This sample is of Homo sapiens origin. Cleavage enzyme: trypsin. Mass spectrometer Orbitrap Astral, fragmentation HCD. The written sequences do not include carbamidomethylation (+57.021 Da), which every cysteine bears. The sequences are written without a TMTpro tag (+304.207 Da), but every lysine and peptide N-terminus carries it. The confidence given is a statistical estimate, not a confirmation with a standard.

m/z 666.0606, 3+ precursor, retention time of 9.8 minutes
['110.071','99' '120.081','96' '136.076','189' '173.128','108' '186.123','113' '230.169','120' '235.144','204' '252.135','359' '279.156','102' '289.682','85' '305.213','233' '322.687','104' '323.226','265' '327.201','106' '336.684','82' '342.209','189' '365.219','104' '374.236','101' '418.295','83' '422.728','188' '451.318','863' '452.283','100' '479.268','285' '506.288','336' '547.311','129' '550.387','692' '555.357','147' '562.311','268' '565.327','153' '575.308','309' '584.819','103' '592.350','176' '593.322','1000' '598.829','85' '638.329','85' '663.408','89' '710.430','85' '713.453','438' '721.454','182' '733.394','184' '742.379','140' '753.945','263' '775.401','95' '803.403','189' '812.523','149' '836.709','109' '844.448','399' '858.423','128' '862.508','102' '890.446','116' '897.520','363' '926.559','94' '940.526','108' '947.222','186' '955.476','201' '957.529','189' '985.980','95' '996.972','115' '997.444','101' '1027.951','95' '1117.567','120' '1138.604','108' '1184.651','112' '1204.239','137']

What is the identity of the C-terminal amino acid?
K, that is, lysine.

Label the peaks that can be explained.
593.322 is b3, 451.318 is y1, 550.387 is y2, 713.453 is y3, 844.448 is b6, 252.135 is PPG internal, 506.288 is b2, 575.308 is b3-H2O, 305.213 is intact tag, 957.529 is b7, 136.076 is immonium Y, 565.327 is a3, 812.523 is y4, 1184.651 is b9, 327.201 is LNV internal, 365.219 is PPGL internal, 926.559 is y5

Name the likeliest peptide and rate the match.
SNSPPGLLNVYVK
Match confidence: 99%

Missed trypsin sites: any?
No.